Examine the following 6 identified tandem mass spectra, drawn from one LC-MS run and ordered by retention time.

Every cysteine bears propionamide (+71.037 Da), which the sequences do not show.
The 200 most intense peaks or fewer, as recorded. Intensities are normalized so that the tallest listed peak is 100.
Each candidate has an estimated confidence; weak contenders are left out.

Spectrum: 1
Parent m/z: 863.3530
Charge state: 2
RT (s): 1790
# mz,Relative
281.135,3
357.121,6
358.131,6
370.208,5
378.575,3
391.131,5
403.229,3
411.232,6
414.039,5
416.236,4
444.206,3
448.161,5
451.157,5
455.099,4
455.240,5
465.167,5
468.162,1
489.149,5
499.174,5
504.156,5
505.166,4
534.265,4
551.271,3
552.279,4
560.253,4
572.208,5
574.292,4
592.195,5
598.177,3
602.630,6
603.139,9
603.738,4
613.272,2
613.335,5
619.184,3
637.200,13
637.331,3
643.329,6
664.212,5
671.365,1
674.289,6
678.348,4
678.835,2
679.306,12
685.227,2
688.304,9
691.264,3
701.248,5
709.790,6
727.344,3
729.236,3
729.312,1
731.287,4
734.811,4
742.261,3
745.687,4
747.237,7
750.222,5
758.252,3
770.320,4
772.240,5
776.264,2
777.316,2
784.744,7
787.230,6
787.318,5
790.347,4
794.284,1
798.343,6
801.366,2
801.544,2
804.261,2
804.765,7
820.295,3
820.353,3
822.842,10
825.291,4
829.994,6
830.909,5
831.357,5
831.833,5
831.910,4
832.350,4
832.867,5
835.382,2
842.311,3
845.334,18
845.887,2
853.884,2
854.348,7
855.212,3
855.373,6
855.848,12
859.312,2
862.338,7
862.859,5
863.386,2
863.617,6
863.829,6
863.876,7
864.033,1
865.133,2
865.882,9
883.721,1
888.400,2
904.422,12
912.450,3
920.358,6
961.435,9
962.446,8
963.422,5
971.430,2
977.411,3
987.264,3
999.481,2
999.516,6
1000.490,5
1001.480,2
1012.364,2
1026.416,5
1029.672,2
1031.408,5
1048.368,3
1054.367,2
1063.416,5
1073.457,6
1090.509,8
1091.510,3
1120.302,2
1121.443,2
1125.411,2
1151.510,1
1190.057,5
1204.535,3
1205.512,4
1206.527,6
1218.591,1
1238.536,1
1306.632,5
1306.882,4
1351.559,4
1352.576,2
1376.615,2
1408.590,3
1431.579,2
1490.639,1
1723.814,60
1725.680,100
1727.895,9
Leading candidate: EGMGM[+15.9949]DQGPQEM[+15.9949]IDR
Chance of being right: 0.85
Monoisotopic mass: 1724.6804 Da; Precursor mass error: +6.4 ppm; Explained intensity: 26%; Residues whose order the peaks leave open: E1-G2, P9-Q10, E11-M12, I13-R15
Annotated peaks: y(3) +IDR at 403.229; y(5) +EM[+15.9949] at 679.306; y(7) +PQ at 904.422; y(8) +G at 961.435; y(10) +DQ at 1204.535; y(11) +M[+15.9949] at 1351.559; y(12) +G at 1408.590; y(13)++ +M at 770.320; b(6) at 637.200; y(6)-NH3 at 790.347; y(7)-NH3++ at 444.206; b(4)-H2O at 357.121; b(5)-H2O at 504.156; b(6)-H2O at 619.184; b(7)-H2O at 747.237; b(8)-H2O at 804.261; p-H2O++ at 854.348; p at 1725.680; y(8) isotope at 962.446

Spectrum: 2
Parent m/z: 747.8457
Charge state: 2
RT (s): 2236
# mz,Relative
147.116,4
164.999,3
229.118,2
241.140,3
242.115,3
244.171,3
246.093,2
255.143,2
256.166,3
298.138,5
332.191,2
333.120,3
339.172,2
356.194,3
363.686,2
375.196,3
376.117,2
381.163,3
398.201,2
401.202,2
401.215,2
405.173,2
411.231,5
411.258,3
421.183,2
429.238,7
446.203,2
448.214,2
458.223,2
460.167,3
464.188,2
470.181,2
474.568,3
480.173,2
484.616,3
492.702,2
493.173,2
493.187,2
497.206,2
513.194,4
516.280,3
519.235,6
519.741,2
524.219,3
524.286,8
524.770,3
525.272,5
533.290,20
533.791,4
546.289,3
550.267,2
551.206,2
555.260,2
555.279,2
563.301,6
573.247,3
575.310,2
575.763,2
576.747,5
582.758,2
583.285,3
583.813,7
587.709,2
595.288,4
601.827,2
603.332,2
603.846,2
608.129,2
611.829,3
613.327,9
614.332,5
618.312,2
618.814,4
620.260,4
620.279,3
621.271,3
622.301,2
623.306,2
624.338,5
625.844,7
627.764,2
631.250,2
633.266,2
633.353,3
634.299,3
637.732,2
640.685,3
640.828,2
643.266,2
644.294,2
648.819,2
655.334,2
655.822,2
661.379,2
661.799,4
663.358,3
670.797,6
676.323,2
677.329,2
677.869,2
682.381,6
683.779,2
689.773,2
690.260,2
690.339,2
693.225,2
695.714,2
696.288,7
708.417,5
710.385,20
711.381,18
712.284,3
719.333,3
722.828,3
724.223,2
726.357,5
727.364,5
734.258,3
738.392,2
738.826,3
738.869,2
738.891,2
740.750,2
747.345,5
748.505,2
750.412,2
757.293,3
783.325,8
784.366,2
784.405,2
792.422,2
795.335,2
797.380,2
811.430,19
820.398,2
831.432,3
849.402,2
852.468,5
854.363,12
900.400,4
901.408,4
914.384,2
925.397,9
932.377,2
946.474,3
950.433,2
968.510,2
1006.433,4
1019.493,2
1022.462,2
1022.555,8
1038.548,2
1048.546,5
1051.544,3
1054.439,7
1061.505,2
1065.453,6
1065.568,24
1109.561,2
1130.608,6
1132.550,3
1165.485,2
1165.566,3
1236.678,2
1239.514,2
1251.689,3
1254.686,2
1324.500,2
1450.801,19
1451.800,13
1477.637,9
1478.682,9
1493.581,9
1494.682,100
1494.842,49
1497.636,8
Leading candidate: GVVSDHCYPFSGR
Chance of being right: 0.90
Monoisotopic mass: 1493.6721 Da; Precursor mass error: +3.1 ppm; Explained intensity: 19%; Residues whose order the peaks leave open: P9-R13
Annotated peaks: y(5) at 563.301; y(6) +Y at 726.357; y(6)++ at 363.686; y(7) +C at 900.400; y(8)++ +H at 519.235; y(9)++ +D at 576.747; y(10) +S at 1239.514; y(10)++ at 620.260; y(12)++ +VV at 719.333; b(3) +GVV at 256.166; b(5) +SD at 458.223; b(6) +H at 595.288; b(8) +CY at 932.377; b(8)-H2O at 914.384; p-H2O++ at 738.826; p at 1494.682; y(8)++ isotope at 519.741; y(7) isotope at 901.408

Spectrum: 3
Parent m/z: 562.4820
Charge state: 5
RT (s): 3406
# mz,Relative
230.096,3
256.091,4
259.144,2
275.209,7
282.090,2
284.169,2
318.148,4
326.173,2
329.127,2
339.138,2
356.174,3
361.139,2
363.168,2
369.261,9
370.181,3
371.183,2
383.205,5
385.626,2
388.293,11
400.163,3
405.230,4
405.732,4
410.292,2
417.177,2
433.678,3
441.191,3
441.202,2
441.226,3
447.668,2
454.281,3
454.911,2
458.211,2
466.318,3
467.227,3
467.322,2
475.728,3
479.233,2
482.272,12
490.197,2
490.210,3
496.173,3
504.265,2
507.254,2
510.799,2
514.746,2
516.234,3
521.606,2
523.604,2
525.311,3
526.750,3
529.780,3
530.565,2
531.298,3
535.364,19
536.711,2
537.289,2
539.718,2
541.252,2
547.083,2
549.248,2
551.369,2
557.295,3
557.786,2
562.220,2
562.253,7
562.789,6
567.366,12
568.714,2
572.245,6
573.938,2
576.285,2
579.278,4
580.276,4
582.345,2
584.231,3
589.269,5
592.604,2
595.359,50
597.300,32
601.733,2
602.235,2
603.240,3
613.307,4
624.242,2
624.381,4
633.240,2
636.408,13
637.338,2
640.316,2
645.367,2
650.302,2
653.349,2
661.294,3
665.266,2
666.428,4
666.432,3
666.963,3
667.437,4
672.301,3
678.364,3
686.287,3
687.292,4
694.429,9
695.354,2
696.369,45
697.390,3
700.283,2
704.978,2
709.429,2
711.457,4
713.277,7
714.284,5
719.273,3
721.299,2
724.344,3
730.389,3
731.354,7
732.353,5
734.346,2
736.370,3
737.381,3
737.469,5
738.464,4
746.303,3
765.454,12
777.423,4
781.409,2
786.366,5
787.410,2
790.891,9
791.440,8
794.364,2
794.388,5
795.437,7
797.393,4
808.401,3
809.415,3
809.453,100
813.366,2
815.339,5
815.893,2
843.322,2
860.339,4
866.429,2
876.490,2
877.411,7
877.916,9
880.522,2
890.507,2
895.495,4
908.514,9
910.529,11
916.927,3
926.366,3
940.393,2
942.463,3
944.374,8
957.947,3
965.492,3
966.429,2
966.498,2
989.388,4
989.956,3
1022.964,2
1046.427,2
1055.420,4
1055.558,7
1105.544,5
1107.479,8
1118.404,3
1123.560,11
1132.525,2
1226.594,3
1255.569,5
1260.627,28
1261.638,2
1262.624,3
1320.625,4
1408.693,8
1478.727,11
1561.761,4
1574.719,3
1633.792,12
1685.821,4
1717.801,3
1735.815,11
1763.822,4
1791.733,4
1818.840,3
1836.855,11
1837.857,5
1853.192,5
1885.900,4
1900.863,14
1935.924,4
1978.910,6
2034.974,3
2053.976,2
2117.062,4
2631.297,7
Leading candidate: LVRPEVDVM[+15.9949]CTAFHDNEETFLKK
Chance of being right: 0.99
Monoisotopic mass: 2807.3622 Da; Precursor mass error: +4.0 ppm; Explained intensity: 44%; Residues whose order the peaks leave open: L1-R3, C10-T11, A12-F13, D15-N16
Annotated peaks: y(2) +KK at 275.209; y(3) +L at 388.293; y(4) +F at 535.364; y(5) +T at 636.408; y(6) +E at 765.454; y(9) +DNE at 1123.560; y(10) +H at 1260.627; y(12) +AF at 1478.727; y(14)++ +CT at 877.411; y(15) +M[+15.9949] at 1900.863; b(3) +LVR at 369.261; b(4) +P at 466.318; b(5) +E at 595.359; b(6) +V at 694.429; b(7) +D at 809.453; b(7)++ at 405.230; b(8) +V at 908.514; b(9) +M[+15.9949] at 1055.558; b(14) at 1685.821; b(16)++ +DN at 957.947; y(7)-H2O at 876.490; y(9)-H2O at 1105.544; y(12)-NH3++ at 731.354; y(13)-H2O at 1561.761; y(14)-H2O at 1735.815; y(15)-CH4SO at 1836.855; y(16)-CH4SO at 1935.924; y(22)-CH4SO at 2631.297; b(7)-H2O at 791.440; b(8)-H2O at 890.507; a(5) at 567.366; a(6) at 666.432; a(8) at 880.522; internal PEV at 326.173; internal AFH at 356.174; internal RPE at 383.205; internal FHD at 400.163; internal PEVD at 441.202; internal VRPE at 482.272; b(7)++ isotope at 405.732; y(14)++ isotope at 877.916; y(10) isotope at 1261.638; y(15)-CH4SO isotope at 1837.857

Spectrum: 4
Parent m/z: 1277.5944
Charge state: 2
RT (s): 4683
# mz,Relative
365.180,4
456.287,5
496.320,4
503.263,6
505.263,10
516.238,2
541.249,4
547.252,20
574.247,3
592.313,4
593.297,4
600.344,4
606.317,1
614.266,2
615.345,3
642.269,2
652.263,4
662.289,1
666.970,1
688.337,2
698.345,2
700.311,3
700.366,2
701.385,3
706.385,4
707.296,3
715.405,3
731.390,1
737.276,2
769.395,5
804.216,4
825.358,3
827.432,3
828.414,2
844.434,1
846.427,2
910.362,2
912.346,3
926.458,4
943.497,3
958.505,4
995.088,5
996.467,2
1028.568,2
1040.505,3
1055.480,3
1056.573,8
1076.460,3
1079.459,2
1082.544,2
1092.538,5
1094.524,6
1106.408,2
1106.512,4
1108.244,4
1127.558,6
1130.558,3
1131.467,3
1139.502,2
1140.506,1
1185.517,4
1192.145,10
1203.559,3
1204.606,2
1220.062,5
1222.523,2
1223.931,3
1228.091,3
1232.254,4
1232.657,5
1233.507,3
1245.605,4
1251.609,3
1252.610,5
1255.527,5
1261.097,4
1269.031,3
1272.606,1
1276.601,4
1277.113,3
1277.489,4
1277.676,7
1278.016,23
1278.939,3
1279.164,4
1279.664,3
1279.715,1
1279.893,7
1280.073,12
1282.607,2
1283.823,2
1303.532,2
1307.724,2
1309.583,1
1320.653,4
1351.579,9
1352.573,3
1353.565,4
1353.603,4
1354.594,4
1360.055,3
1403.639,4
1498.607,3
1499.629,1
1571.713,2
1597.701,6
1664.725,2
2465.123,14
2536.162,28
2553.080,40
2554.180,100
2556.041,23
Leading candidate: VLECLASGIVM[+15.9949]PDGSGIYDPCEK
Chance of being right: 0.90
Monoisotopic mass: 2553.1801 Da; Precursor mass error: -2.3 ppm; Explained intensity: 28%; Residues whose order the peaks leave open: V1-C4, L5-A6, S7-G8, P12-D13, G14-I17, P20-K23
Annotated peaks: y(4) at 547.252; y(5) +D at 662.289; y(6) +Y at 825.358; y(10) at 1139.502; y(12) +PD at 1351.579; y(13) +M[+15.9949] at 1498.607; y(14) +V at 1597.701; b(4) at 516.238; b(6) +LA at 700.366; b(8) +SG at 844.434; b(10) +IV at 1056.573; b(7)-H2O at 769.395; p at 2554.180; y(10) isotope at 1140.506; y(12) isotope at 1352.573; y(12) 2nd isotope at 1353.565

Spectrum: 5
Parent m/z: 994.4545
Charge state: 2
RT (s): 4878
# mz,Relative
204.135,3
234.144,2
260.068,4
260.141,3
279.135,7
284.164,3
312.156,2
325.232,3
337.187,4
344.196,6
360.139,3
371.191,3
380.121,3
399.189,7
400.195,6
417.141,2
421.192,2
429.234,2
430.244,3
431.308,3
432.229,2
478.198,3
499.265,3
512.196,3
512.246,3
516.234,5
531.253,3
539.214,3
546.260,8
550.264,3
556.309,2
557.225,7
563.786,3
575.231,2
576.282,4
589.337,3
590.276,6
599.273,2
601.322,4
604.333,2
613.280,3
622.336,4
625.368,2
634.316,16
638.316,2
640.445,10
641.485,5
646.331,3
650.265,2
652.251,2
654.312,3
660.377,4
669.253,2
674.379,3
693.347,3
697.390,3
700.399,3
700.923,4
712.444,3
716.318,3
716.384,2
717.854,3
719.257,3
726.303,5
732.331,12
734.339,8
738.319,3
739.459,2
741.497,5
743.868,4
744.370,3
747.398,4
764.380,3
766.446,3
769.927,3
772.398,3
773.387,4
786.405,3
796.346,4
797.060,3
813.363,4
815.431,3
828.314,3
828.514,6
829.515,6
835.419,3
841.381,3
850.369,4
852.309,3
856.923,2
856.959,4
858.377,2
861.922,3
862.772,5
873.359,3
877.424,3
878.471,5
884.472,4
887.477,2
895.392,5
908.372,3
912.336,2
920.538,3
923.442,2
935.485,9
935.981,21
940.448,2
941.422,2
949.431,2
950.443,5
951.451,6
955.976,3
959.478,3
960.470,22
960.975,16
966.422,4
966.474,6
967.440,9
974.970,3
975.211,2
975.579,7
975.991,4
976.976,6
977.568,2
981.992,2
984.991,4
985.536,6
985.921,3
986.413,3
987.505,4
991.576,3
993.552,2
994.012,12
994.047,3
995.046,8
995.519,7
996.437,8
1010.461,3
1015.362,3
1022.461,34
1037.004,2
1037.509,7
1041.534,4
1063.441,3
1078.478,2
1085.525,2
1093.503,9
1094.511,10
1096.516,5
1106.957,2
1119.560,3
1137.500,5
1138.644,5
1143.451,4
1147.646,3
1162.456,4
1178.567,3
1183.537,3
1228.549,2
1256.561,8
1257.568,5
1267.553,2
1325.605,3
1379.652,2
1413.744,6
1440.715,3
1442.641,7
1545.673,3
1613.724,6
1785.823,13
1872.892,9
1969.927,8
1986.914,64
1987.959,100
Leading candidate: DSPVFWYAPECLM[+15.9949]QSK
Chance of being right: 0.90
Monoisotopic mass: 1986.8856 Da; Precursor mass error: +4.5 ppm; Explained intensity: 16%; Residues whose order the peaks leave open: P3-V4, P9-Q14, S15-K16
Annotated peaks: y(2) +SK at 234.144; y(8) at 1022.461; y(9) +A at 1093.503; y(10) +Y at 1256.561; y(11) +W at 1442.641; y(14) +PVF at 1785.823; y(15) +S at 1872.892; b(4) at 399.189; b(5) +F at 546.260; b(6) +W at 732.331; b(7) +Y at 895.392; b(8) +A at 966.422; y(3)-H2O at 344.196; y(7)-NH3 at 908.372; a(4) at 371.191; p-NH3++ at 985.921; y(9) isotope at 1094.511; y(10) isotope at 1257.568

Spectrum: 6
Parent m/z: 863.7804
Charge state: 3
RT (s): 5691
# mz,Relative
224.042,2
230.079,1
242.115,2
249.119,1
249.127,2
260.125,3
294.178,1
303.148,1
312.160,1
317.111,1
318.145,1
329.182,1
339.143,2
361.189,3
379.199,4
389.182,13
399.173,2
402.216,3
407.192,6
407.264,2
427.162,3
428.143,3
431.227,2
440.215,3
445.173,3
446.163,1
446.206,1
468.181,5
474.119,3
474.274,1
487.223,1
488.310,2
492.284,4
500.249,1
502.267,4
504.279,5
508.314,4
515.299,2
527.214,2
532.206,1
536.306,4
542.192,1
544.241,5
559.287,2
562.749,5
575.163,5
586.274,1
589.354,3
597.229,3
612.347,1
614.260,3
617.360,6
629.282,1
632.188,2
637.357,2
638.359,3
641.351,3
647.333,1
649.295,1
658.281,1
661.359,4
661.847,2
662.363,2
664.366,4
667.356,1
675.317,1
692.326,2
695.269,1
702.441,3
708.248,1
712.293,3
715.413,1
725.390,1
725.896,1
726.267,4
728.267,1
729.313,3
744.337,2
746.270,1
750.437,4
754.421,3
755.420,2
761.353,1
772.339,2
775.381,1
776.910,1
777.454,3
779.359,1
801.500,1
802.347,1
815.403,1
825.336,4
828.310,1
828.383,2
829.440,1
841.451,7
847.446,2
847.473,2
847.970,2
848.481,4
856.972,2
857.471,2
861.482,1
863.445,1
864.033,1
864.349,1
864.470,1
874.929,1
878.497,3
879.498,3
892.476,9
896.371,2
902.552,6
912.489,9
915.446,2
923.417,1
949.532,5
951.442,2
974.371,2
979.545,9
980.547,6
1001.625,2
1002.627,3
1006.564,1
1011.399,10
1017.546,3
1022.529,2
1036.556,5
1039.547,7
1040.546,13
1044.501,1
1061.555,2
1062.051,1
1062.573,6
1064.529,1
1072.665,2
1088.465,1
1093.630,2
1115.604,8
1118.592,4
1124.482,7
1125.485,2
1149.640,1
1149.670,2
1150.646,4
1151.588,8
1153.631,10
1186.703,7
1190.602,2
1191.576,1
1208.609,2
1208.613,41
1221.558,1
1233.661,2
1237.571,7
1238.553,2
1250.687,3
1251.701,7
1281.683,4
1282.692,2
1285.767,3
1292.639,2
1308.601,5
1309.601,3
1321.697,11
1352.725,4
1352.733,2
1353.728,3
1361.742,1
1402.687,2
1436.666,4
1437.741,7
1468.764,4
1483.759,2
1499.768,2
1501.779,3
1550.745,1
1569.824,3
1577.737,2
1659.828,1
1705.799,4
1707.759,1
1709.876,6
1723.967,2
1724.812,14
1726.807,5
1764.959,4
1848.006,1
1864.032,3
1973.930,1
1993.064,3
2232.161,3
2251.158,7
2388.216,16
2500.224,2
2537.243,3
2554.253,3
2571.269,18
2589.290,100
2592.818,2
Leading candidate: SNHEEEVADLLAQIQASHITVER
Chance of being right: 0.99
Monoisotopic mass: 2588.2831 Da; Precursor mass error: +14.0 ppm; Explained intensity: 36%; Residues whose order the peaks leave open: S1-N2, T20-R23
Annotated peaks: y(4) at 504.279; y(5) +I at 617.360; y(6) +H at 754.421; y(7) +S at 841.451; y(8) +A at 912.489; y(9) +Q at 1040.546; y(10) +I at 1153.631; y(11) +Q at 1281.683; y(11)++ at 641.351; y(12) +A at 1352.725; y(15)++ +DLL at 847.473; y(16) +A at 1764.959; y(17) +V at 1864.032; y(18) +E at 1993.064; y(19)++ +E at 1061.555; y(20) +E at 2251.158; y(21) +H at 2388.216; b(3) +SNH at 339.143; b(4) +E at 468.181; b(5) +E at 597.229; b(6) +E at 726.267; b(7) +V at 825.336; b(8) +A at 896.371; b(9) +D at 1011.399; b(10) +L at 1124.482; b(10)++ at 562.749; b(11) +L at 1237.571; b(12) +A at 1308.601; b(13) +Q at 1436.666; b(14)++ +I at 775.381; b(16)++ +QA at 874.929; y(9)-H2O at 1022.529; p at 2589.290; y(6) isotope at 755.420; y(15)++ isotope at 847.970; y(19)++ isotope at 1062.051; b(10) isotope at 1125.485; y(11) isotope at 1282.692; b(12) isotope at 1309.601; y(12) isotope at 1353.728

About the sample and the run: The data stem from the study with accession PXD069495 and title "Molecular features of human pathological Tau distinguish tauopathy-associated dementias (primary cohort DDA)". The specimen is from Homo sapiens. Cortex homogenised, sarkosyl-insoluble fraction isolated by ultracentrifugation, FASP trypsin digestion with acrylamide alkylation, C18 desalting; nanoElute C18 90 min gradient on timsTOF Pro in DDA-PASEF mode. Sample conditions: material: cerebral cortex; clinical group: chronic traumatic encephalopathy; extract: sarkosyl-insoluble fraction. Proteolytic enzyme: trypsin. Recorded on timsTOF Pro.